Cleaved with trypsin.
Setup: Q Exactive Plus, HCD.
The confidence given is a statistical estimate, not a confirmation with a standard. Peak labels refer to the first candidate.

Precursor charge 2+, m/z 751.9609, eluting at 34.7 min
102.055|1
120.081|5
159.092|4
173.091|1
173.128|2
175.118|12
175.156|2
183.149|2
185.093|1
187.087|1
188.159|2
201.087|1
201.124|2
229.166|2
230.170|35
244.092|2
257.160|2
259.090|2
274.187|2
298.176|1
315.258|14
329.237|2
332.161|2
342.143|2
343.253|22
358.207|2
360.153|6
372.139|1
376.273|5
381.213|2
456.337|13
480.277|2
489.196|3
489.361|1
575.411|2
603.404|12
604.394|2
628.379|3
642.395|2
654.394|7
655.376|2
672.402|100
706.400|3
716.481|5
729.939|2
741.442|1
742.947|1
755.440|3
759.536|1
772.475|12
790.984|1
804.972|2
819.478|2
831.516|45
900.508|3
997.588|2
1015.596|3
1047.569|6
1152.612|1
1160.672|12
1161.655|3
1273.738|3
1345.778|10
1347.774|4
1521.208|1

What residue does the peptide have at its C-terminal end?
Arginine, written R.

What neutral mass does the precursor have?
It comes to 1501.907 Da, via (m/z − 1.00728) × 2.

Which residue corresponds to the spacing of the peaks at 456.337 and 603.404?
Spacing 147.067 -> phenylalanine (F), residue mass 147.068.

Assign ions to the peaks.
175.12 = y1, 274.19 = y2, 672.40 = y6, 900.51 = y8, 1047.57 = y9, 1160.67 = y10, 343.25 = b1, 456.34 = b2, 603.40 = b3, 716.48 = b4, 831.52 = b5, 1015.60 = b7, 257.16 = y2-NH3, 358.21 = y3-NH3, 654.39 = y6-H2O, 655.38 = y6-NH3, 997.59 = b7-H2O, 315.26 = a1, 575.41 = a3, 742.95 = precursor-H2O++, 173.13 = internal SL-CO, 185.09 = internal PS, 201.12 = internal SL, 298.18 = internal PSL, 120.08 = imm F, 230.17 = cleaved tag

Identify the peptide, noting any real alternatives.
1. [TMT6plex]-ILFIDPSLTVR: high, 99%